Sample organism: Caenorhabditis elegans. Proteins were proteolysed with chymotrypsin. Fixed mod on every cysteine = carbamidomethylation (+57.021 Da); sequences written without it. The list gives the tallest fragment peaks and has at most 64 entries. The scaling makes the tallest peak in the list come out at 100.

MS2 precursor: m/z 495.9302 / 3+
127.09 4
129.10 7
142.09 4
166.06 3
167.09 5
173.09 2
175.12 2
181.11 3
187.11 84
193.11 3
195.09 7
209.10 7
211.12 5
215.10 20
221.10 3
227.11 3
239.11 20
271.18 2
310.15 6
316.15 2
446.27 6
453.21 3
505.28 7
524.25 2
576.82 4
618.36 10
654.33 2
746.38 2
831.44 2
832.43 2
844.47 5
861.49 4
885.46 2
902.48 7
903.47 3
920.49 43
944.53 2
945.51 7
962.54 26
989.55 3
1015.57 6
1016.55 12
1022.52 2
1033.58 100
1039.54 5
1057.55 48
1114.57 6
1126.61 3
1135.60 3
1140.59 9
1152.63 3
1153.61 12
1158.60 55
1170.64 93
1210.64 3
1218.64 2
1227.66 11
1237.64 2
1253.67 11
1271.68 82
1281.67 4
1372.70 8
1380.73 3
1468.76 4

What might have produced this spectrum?
1. DVTHATSRTAASRL (confidence 0.99)

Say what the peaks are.
173.09 → internal AT
181.11 → internal HA-CO
187.11 → a2
209.10 → internal HA
211.12 → internal TH-CO
215.10 → b2
221.10 → internal TH-H2O
239.11 → internal TH
271.18 → y2-NH3
310.15 → internal THA
316.15 → b3
446.27 → y4
453.21 → b4
524.25 → b5
576.82 → y11-H2O++
618.36 → y6
844.47 → y8-NH3
861.49 → y8
944.53 → y9-H2O
945.51 → y9-NH3
962.54 → y9
1015.57 → y10-H2O
1016.55 → y10-NH3
1033.58 → y10
1152.63 → y11-H2O
1153.61 → y11-NH3
1170.64 → y11
1253.67 → y12-H2O
1271.68 → y12

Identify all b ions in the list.
b2, b3, b4 and b5.

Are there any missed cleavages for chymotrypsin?
None.

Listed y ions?
y4, y6, y8, y9, y10, y11 and y12.